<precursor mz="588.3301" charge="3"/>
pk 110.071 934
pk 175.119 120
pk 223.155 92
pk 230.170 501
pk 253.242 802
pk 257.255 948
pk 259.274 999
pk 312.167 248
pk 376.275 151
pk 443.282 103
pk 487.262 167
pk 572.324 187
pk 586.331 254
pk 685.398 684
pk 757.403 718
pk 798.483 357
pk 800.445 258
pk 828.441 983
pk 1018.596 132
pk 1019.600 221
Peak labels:
175.119: y1
487.262: y5
586.331: y6
685.398: y7
798.483: y8
443.282: b2
572.324: b3
757.403: b5
828.441: b6
312.167: y3-NH3
800.445: a6
110.071: immonium H
230.170: intact tag
Best match: [TMT6plex]-NVEQGAHIVVGTPGR (prob. 99%)
Elemental formula: C73[13C]4H128N23[15N]O23; Calculated mass: 1761.9689 Da; Bonds covered: 9 of 14; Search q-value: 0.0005; Precursor neutral mass: 1761.968 Da

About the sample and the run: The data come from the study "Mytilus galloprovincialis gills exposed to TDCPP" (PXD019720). The biological material was derived from Mytilus galloprovincialis. Sample conditions: run type: fraction series; material: gills; mixed conditions: control, solvent control (acetone) and TDCPP 10 µg/L at 7 and 28 days; extract: high pH reversed-phase peptide fraction; fraction: fraction 4. Digestion: trypsin. Data were collected on LTQ Orbitrap Elite.